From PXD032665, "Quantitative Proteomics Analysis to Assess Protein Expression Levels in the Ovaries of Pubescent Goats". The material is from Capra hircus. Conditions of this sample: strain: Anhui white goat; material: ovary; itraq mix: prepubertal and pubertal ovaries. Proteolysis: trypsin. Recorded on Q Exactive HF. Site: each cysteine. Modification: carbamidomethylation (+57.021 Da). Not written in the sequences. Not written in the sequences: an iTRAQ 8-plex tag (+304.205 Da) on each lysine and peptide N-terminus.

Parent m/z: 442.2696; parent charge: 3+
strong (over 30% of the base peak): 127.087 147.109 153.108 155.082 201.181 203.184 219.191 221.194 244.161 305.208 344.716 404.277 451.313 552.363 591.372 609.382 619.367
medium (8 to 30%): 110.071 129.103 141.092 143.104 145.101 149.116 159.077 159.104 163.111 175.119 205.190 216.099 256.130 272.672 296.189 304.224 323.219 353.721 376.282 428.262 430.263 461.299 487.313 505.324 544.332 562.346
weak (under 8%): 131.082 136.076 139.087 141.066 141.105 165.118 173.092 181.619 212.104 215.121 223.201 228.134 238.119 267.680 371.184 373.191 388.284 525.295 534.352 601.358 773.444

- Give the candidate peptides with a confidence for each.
  #1 VTGGPGTK | 0.99

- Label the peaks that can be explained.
  127.087 is int(GP-CO), 131.082 is int(TG-CO), 141.066 is int(TG-H2O), 155.082 is int(GP), 159.077 is int(TG), 267.680 is y2-H2O 2+, 296.189 is y3-H2O 2+, 305.208 is cleaved tag, 344.716 is y4-H2O 2+, 353.721 is y4 2+, 376.282 is a1, 404.277 is b1, 451.313 is y1, 487.313 is b2-H2O, 505.324 is b2, 534.352 is a3, 544.332 is b3-H2O, 552.363 is y2, 562.346 is b3, 591.372 is y3-H2O, 601.358 is b4-H2O, 609.382 is y3, 619.367 is b4, 773.444 is b6

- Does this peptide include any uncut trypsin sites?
  Zero missed sites.

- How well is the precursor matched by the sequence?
  Theory gives m/z 442.2730; the error is then -7.7 ppm.